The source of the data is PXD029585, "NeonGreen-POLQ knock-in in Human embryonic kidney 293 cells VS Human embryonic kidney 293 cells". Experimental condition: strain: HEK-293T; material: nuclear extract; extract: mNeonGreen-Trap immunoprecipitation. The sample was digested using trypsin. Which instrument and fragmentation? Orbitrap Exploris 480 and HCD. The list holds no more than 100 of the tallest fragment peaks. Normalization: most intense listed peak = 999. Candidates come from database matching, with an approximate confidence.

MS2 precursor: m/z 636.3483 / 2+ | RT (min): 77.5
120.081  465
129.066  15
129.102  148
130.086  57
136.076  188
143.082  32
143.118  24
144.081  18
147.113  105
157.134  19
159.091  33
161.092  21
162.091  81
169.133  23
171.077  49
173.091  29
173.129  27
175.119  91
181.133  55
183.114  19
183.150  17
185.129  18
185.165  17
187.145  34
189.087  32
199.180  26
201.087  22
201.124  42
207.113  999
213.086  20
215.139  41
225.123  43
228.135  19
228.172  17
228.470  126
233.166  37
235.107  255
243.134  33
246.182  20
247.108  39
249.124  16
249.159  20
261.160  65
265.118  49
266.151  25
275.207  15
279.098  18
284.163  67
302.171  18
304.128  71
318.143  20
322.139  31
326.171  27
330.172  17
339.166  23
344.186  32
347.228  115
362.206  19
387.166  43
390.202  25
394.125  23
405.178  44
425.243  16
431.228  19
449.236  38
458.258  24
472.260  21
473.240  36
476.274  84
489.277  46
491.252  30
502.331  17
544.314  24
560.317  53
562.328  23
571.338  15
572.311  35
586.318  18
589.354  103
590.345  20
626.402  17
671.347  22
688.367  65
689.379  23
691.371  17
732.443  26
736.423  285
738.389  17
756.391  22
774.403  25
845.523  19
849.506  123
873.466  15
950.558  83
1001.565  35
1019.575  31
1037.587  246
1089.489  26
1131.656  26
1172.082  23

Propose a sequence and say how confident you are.
1. SFSTLFLETVK [0.99]

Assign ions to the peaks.
| m/z | ion |
|---|---|
| 120.081 | Imm-F |
| 129.102 | y1-H2O |
| 130.086 | y1-NH3 |
| 147.113 | y1 |
| 161.092 | int(ST-CO) |
| 171.077 | int(ST-H2O) |
| 173.129 | int(TV-CO) |
| 183.114 | int(TV-H2O) |
| 187.145 | int(TL-CO) |
| 189.087 | int(ST) |
| 201.124 | int(TV) |
| 207.113 | a2 |
| 215.139 | int(TL) |
| 225.123 | int(LE-H2O) |
| 228.172 | y2-H2O |
| 233.166 | int(LF-CO) |
| 235.107 | b2 |
| 243.134 | int(LE) |
| 246.182 | y2 |
| 261.160 | int(LF) |
| 302.171 | int(STL) |
| 304.128 | b3-H2O |
| 322.139 | b3 |
| 347.228 | y3 |
| 362.206 | int(TLF) |
| 390.202 | int(FLE) |
| 405.178 | b4-H2O |
| 449.236 | int(FSTL) |
| 458.258 | y4-H2O |
| 476.274 | y4 |
| 491.252 | int(FLET) |
| 571.338 | y5-H2O |
| 589.354 | y5 |
| 736.423 | y6 |
| 849.506 | y7 |
| 950.558 | y8 |
| 1019.575 | y9-H2O |
| 1037.587 | y9 |

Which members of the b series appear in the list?
b2 and b3.

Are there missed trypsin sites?
No missed cleavages.

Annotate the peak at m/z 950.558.
The signal at m/z 950.558 is annotated y8: the last 8 residues (TLFLETVK), charge 1+.